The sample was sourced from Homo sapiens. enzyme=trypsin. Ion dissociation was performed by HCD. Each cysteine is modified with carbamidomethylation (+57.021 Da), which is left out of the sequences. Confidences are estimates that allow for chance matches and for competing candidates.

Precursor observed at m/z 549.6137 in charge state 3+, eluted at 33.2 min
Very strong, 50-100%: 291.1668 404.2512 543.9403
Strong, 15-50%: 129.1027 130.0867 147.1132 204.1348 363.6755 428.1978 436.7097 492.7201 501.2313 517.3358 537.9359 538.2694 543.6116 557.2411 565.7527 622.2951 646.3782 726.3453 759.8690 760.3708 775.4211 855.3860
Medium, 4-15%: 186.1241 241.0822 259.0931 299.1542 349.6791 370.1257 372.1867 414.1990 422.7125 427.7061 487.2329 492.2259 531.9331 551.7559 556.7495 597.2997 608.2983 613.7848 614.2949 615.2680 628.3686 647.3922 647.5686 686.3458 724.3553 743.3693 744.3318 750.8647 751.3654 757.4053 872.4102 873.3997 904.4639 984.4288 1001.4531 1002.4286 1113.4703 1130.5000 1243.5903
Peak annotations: 147.1132 [y1] | 204.1348 [y2] | 291.1668 [y3] | 404.2512 [y4] | 517.3358 [y5] | 646.3782 [y6] | 775.4211 [y7] | 904.4639 [y8] | 724.3553 [y12^2] | 759.8690 [y13^2] | 743.3693 [b6] | 372.1867 [b6^2] | 872.4102 [b7] | 436.7097 [b7^2] | 1001.4531 [b8] | 501.2313 [b8^2] | 1130.5000 [b9] | 565.7527 [b9^2] | 1243.5903 [b10] | 622.2951 [b10^2] | 750.8647 [b13^2] | 129.1027 [y1-H2O] | 130.0867 [y1-NH3] | 186.1241 [y2-H2O] | 628.3686 [y6-H2O] | 757.4053 [y7-H2O] | 597.2997 [b5-NH3] | 299.1542 [b5-NH3^2] | 726.3453 [b6-NH3] | 363.6755 [b6-NH3^2] | 855.3860 [b7-NH3] | 427.7061 [b7-H2O^2] | 428.1978 [b7-NH3^2] | 984.4288 [b8-NH3] | 492.2259 [b8-H2O^2] | 492.7201 [b8-NH3^2] | 1113.4703 [b9-NH3] | 556.7495 [b9-H2O^2] | 557.2411 [b9-NH3^2] | 613.7848 [b10-NH3^2] | 543.6116 [precursor-H2O^3] | 543.9403 [precursor-NH3^3] | 241.0822 [int EE-H2O] | 259.0931 [int EE] | 751.3654 [b13^2 isotope] | 760.3708 [y13^2 isotope]
Rank 1: KAREEEEEELLSGK
How sure: very strong
Alternative assignments: none in contention
Bonds covered: 10 of 13
Protein: Calreticulin-3 (CALR3, Q96L12)
Organism: Homo sapiens
Order taken from the database: R3-E6